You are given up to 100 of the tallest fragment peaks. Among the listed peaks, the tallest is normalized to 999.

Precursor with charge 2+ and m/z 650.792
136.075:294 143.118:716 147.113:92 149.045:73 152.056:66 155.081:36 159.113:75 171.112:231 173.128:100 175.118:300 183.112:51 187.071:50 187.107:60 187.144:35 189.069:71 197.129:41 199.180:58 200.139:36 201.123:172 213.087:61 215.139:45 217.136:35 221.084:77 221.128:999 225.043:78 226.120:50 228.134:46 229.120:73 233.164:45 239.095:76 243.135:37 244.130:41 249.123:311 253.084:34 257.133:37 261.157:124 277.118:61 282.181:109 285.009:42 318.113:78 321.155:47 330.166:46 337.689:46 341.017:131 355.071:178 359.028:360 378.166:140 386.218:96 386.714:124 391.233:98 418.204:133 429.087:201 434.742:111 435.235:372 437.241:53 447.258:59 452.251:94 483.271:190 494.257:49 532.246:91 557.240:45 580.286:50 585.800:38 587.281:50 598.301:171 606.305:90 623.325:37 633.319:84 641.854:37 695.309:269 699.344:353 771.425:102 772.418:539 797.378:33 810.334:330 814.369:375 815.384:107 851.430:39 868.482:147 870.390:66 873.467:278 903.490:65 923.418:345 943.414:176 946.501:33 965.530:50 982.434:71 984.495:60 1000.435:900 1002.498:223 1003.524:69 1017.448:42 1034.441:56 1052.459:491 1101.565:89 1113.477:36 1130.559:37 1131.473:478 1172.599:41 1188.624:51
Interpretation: TFELDYNQDR (confidence 99%)
Modifications: none
Share of listed intensity explained: 26%
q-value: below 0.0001
Precursor neutral mass: 1299.569 Da
Residues the ladder does not order: T1-F2, Q8-D9
Labelled peaks:
- a2, 221.128
- y8, 1052.459
- y7, 923.418
- y6, 810.334
- b2, 249.123
- y1, 175.118
- Imm-Y, 136.075
- y5, 695.309
- b3, 378.166
- y3, 418.204
- y4, 532.246

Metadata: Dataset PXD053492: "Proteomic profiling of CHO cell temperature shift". Derived from Cricetulus griseus. Conditions of this sample: strain: CHO-K1 (monoclonal antibody producing); material: cells; medium: SFM-II; treatment: 37 °C (no shift). The protease used was trypsin. Acquisition details: instrument Orbitrap Eclipse, fragmentation HCD.